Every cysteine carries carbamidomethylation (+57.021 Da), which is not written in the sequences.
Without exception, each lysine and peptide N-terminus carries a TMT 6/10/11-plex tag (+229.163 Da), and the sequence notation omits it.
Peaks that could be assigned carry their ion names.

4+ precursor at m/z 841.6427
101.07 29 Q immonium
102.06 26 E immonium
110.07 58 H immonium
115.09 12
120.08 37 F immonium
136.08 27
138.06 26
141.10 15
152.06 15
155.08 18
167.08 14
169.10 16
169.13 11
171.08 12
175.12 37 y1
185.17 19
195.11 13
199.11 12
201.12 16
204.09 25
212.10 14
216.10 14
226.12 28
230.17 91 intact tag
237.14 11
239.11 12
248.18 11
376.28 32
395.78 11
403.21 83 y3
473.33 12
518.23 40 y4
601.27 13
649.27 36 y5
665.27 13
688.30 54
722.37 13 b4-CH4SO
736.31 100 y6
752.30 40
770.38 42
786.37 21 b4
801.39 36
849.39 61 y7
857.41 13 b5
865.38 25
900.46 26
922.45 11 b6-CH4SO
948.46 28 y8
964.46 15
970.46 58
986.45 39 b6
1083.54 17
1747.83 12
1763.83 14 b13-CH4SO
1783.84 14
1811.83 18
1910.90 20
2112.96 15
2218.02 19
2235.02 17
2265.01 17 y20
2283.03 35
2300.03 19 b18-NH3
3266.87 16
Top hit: M[+15.9949]FFDAELSQM[+15.9949]QTHVSDTSVVLSMDNNR
Conf.: 60%
Alternatives: M[+15.9949]FFDAELSQMQTHVSDTSVVLSM[+15.9949]DNNR [15%]; MFFDAELSQM[+15.9949]QTHVSDTSVVLSM[+15.9949]DNNR [10%]
Same sequence; the site is what is uncertain.
Taxon: Homo sapiens
Observed mass: 3362.542 Da

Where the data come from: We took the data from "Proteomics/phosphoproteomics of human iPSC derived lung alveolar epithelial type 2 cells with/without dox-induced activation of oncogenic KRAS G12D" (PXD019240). Species sampled: Homo sapiens. The enzyme used for digestion was trypsin. Acquisition instrument: Q Exactive HF-X. Peaks come from MaxQuant's processed lists, in which most multiply charged fragments are given as 1+.